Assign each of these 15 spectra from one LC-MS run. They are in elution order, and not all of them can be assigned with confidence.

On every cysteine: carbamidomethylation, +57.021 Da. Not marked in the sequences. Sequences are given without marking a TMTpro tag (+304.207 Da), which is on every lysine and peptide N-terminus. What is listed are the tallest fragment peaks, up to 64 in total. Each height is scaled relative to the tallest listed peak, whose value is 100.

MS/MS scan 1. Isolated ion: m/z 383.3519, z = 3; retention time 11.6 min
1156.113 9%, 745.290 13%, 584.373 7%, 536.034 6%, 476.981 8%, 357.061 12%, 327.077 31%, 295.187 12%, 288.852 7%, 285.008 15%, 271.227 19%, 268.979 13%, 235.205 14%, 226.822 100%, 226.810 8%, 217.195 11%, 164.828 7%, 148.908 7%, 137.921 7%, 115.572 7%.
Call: no confident match

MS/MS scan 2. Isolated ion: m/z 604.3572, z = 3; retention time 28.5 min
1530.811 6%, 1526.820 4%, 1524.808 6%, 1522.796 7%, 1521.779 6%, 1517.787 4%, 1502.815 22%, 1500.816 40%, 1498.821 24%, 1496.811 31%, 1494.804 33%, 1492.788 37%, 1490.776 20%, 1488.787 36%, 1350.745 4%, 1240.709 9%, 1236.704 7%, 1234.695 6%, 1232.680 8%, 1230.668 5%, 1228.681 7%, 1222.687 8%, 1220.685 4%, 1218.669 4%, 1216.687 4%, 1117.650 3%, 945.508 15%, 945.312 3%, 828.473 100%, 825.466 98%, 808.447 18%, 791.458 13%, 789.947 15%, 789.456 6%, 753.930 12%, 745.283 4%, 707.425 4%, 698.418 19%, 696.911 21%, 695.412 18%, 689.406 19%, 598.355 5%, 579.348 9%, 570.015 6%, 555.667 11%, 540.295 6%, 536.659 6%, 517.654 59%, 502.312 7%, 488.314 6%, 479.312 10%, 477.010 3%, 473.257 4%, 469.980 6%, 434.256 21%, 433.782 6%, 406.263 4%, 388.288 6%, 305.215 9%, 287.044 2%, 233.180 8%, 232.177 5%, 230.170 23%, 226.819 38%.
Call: EKHKDGGAG
Probability correct: 35%
Fragment ions: cleaved tag at 305.215, a1 at 406.263, b2^2+ at 433.782, b1 at 434.256, y7^2+ at 473.257, b3^2+ at 502.312, prec-H2O^3+ at 598.355, y8^2+ at 689.406, y6 at 808.447, y7 at 945.508

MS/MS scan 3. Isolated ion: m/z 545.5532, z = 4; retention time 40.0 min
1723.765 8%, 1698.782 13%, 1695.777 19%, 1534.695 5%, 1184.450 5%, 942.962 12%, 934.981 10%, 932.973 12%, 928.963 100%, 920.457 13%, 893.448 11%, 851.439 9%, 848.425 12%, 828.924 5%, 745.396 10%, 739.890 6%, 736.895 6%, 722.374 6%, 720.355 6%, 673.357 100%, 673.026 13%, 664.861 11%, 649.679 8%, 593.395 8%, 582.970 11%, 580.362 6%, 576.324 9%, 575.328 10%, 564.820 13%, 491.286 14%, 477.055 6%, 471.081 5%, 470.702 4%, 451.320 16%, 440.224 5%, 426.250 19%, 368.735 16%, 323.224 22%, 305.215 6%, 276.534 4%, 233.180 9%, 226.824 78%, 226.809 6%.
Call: no confident match

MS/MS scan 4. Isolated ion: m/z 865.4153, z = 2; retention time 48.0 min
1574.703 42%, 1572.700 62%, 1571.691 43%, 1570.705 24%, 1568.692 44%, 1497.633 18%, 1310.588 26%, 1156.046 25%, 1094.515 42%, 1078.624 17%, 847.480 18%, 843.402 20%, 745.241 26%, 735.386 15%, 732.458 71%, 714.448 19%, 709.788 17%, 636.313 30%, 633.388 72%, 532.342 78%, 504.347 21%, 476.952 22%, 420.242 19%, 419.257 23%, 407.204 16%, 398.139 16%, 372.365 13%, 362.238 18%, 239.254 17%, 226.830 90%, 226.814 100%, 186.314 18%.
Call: DTDVAAETSEMTR
Probability correct: 70%
Fragment ions: y3 at 407.204, b1 at 420.242, b3 at 636.313, b4 at 735.386, y10 at 1094.515, y12 at 1310.588

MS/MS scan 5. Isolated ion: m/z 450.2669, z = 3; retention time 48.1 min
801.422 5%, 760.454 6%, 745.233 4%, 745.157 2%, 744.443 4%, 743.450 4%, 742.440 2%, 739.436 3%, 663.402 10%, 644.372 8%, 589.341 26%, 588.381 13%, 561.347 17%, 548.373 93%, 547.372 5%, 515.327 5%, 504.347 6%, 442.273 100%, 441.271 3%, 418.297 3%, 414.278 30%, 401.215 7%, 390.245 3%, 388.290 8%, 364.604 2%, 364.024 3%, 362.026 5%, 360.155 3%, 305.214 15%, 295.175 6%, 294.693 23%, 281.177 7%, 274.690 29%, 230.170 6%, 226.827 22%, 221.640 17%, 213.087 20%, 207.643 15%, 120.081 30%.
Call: none found

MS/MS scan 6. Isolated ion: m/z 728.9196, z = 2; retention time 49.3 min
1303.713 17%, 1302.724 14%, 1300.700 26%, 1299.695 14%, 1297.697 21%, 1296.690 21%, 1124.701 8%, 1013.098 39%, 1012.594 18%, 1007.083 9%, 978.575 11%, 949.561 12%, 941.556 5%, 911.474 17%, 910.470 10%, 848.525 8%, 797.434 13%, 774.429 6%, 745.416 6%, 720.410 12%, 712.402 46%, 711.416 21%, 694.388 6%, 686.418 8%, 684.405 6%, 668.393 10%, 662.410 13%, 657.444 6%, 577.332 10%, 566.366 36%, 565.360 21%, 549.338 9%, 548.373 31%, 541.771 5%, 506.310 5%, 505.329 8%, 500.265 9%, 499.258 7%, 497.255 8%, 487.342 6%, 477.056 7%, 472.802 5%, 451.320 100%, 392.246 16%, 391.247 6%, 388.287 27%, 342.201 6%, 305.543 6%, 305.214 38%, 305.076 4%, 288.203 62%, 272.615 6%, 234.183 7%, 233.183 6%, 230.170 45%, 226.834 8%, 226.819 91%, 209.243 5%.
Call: no peptide assigned

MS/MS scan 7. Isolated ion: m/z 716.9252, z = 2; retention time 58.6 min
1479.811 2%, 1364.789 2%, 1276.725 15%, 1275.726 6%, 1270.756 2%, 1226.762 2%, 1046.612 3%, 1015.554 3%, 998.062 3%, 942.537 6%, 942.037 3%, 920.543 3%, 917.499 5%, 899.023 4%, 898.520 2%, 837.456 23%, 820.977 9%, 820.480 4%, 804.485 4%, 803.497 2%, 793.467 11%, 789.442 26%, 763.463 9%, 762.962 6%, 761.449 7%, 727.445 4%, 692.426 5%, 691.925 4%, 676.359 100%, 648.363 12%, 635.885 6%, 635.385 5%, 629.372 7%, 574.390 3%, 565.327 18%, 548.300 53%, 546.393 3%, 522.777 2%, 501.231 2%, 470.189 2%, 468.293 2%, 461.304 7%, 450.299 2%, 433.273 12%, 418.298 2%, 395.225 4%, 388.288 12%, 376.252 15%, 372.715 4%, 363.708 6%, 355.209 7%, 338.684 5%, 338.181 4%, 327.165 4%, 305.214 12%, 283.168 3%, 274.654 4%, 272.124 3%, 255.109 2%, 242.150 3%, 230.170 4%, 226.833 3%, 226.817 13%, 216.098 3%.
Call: none found

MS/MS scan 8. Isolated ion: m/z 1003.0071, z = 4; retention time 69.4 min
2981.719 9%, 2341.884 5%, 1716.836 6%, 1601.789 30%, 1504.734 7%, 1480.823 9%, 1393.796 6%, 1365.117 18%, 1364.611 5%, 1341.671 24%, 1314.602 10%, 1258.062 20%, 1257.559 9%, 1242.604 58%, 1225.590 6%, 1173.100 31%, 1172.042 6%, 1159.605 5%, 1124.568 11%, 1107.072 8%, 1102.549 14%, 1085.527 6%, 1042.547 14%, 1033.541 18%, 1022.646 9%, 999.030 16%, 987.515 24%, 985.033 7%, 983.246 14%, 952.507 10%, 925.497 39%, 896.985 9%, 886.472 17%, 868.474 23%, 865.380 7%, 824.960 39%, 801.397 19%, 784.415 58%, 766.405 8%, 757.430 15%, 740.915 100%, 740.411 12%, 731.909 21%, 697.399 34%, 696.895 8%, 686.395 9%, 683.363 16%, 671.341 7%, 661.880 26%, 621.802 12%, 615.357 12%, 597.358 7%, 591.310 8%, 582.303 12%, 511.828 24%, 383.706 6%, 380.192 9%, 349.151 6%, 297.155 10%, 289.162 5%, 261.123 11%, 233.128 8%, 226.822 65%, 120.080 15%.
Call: not identified

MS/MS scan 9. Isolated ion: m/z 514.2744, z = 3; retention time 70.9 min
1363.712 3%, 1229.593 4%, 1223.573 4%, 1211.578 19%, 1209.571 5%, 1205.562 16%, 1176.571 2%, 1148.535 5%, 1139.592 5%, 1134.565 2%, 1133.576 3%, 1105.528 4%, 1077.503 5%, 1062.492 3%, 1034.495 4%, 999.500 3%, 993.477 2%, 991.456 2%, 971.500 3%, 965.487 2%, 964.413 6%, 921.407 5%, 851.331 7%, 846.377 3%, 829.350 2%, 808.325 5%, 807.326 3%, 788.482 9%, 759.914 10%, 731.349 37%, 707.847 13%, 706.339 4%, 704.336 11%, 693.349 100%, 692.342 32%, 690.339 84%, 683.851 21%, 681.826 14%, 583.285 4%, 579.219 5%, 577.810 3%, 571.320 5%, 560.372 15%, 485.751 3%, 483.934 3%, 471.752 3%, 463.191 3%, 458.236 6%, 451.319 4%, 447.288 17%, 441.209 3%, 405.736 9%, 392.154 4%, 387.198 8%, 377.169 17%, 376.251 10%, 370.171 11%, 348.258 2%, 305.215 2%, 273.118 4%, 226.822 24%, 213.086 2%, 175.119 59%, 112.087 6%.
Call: unidentified

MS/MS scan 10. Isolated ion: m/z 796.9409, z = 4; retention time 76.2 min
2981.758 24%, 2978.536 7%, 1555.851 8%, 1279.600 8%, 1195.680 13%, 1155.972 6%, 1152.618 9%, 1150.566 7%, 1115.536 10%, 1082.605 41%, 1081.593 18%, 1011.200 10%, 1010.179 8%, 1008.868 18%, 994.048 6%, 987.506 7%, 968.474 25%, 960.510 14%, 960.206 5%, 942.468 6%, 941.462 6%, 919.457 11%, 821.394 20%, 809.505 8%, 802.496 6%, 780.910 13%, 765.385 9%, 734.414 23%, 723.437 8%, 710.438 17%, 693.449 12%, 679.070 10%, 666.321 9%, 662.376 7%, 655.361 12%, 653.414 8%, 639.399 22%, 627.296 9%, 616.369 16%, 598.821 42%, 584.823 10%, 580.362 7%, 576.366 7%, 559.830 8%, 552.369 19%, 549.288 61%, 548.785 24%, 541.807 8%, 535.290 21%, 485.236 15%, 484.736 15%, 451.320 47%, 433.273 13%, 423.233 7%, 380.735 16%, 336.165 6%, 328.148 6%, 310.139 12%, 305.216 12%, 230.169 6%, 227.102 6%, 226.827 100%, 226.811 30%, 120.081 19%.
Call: RLADSTVALIKEENLQEGADFTR
Probability correct: 80%
Fragment ions: imm(F) at 120.081, cleaved tag at 305.216, b4^2+ at 380.735, y3 at 423.233, b8^2+ at 559.830, b9^2+ at 616.369, y6 at 666.321, b13^3+ at 679.070, y10 at 1150.566, b16^2+ at 1195.680, y11 at 1279.600

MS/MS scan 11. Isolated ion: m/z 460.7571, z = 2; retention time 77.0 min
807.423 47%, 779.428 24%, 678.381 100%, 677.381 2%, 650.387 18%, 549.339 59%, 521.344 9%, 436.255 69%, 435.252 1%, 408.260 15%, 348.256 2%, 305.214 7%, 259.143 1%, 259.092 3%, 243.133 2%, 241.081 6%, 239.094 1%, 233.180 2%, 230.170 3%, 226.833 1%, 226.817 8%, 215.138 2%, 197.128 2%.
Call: none found

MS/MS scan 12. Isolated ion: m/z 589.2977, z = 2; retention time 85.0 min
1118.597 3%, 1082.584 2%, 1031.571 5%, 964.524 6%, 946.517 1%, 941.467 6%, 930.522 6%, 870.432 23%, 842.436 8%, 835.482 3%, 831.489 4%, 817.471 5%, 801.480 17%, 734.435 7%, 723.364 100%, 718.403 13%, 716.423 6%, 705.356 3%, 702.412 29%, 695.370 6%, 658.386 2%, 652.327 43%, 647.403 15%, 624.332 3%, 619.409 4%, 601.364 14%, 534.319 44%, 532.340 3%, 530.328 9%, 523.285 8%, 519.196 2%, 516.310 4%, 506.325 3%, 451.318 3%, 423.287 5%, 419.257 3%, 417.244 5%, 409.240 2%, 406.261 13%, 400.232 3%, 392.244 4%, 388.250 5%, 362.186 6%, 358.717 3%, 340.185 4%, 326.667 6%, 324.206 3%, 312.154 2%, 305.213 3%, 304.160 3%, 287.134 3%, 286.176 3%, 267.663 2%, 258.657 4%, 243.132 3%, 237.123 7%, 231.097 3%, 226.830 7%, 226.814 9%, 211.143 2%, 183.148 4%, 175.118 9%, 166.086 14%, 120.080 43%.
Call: unassigned
A peptide near this m/z would explain some peaks: TQLSTEVTALLER [z=3] - y1 at 175.118, y2 at 304.160, y3 at 417.244, y4 at 530.328, b2 at 534.319, y5 at 601.364, b3 at 647.403, y6 at 702.412, b4 at 734.435, y7 at 801.480, b5 at 835.482, y8 at 930.522, b6 at 964.524, y9 at 1031.571

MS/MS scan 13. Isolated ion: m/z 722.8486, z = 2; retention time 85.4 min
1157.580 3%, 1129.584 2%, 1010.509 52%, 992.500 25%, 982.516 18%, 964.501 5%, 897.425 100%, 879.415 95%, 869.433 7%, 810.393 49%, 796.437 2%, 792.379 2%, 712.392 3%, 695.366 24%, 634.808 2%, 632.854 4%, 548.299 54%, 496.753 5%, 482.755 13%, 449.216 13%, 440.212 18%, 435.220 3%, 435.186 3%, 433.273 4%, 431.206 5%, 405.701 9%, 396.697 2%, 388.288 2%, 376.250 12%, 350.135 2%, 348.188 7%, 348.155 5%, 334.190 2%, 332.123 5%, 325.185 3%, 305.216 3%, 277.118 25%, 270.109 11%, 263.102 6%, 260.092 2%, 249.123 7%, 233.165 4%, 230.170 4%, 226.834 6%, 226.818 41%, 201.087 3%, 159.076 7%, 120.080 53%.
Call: not identified

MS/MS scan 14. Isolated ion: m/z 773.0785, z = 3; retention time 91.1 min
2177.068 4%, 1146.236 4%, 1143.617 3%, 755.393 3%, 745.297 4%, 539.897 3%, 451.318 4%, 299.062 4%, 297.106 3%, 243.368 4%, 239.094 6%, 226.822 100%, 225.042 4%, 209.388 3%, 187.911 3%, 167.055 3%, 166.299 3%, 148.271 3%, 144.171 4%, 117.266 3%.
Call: unidentified

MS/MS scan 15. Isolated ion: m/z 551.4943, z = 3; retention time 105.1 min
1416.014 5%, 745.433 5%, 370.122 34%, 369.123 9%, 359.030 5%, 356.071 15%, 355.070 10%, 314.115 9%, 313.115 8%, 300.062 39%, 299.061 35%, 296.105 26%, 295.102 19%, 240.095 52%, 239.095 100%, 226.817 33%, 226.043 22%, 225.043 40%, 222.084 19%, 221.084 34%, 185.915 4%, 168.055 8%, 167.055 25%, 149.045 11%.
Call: not identified

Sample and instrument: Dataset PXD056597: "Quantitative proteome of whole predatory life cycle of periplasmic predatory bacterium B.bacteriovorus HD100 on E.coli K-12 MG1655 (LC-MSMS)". Sample organism: Bdellovibrio bacteriovorus HD100. Sample conditions: strain: HD100 and K-12 MG1655; material: cell pellet; genotype: wild type; medium: Ca/HEPES buffer. enzyme=trypsin. Instrument: Orbitrap Fusion Lumos.